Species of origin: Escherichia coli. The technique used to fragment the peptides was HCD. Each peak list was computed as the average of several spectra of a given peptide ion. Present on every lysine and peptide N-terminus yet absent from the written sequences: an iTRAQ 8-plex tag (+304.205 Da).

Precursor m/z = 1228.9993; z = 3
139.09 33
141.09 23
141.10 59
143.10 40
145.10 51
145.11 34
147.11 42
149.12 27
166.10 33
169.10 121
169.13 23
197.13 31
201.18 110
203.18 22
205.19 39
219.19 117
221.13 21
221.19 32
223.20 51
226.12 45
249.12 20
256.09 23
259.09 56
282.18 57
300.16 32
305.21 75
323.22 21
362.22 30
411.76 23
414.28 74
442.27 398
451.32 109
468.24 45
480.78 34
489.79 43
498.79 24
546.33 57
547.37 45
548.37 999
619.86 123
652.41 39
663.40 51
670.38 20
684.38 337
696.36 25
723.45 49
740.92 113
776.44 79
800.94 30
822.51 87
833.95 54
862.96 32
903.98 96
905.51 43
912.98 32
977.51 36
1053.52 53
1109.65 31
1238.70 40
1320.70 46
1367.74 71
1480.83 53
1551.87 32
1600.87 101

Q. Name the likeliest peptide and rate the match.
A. HPLAVSSLEELAN[Deamidated]GTFLPAIGEIDELDPK
Match confidence: secure, 99%
Other contenders: none in contention

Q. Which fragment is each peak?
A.
141.10  PA-CO internal
169.10  PA internal
221.13  TF-CO internal
249.12  TF internal
259.09  EE internal
282.18  PLA internal
300.16  LAN[Deamidated] internal
305.21  cleaved tag
362.22  b4++
411.76  b5++
414.28  a1
442.27  b1
451.32  y1
468.24  PAIGE internal
489.79  b7-H2O++
498.79  b7++
546.33  b8-H2O++
548.37  y2
619.86  b9++
652.41  b3
663.40  y3
684.38  b10++
723.45  b4
740.92  b11++
776.44  b12++
800.94  y12++
822.51  b5
833.95  b13++
903.98  b15-H2O++
912.98  b15++
977.51  b16-H2O++
1109.65  b8
1238.70  b9
1367.74  b10
1480.83  b11
1551.87  b12
1600.87  y12

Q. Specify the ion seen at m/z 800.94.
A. Ion y12++ is the peak at m/z 800.94: the last 12 residues (PAIGEIDELDPK), charge 2+.

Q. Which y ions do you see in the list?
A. y1, y2, y3 and y12.

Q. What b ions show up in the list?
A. b1, b3, b4, b5, b7, b8, b9, b10, b11, b12, b13 and b15.

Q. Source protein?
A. 2-oxoglutarate dehydrogenase E1 component (sucA, P0AFG3), residues 784 to 812.